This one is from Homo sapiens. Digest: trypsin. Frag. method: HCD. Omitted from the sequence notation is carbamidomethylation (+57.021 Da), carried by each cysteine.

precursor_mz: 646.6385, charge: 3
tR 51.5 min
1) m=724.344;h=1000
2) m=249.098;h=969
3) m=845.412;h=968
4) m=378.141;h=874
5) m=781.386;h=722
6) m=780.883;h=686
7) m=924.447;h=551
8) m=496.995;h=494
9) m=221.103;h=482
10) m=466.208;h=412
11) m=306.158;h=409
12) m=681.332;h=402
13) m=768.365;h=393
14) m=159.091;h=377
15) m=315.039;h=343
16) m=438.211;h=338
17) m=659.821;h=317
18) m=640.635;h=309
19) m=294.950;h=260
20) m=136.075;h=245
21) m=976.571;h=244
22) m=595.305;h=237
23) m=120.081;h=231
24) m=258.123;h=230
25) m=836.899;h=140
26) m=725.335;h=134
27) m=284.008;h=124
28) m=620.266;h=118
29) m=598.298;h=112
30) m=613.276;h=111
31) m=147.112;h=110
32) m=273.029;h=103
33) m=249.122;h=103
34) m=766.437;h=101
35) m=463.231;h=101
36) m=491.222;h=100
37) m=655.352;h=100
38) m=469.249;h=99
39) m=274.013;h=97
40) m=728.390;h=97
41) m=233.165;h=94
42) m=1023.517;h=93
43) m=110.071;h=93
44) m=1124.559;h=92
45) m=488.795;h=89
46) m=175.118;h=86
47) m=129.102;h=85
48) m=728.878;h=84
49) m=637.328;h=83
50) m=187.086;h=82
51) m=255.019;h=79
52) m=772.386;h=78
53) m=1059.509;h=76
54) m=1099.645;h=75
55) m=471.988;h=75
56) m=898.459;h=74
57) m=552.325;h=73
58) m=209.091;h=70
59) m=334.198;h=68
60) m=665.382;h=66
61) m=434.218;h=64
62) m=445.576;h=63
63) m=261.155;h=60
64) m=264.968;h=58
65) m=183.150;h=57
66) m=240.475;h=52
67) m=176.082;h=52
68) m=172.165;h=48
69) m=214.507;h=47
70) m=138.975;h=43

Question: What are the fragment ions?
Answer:
175.118,y1 +R
306.158,y2 +M
595.305,y9++
659.821,y10++ +E
724.344,y11++ +E
780.883,y12++ +I
845.412,y13++ +E
249.098,b2 +[-17.0265]-QH
378.141,b3 +E
491.222,b4 +I
620.266,b5 +E
836.899,y13-NH3++
221.103,a2
463.231,a4
640.635,prec-H2O+++
110.071,imm(H)
781.386,y12++ iso1

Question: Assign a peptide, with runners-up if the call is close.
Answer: [-17.0265]-QHEIEELNRELEEMR - very strong

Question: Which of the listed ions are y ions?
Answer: y1, y2, y9, y10, y11, y12 and y13.

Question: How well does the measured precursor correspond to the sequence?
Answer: A theoretical m/z of 646.6389 puts the error at -0.6 ppm.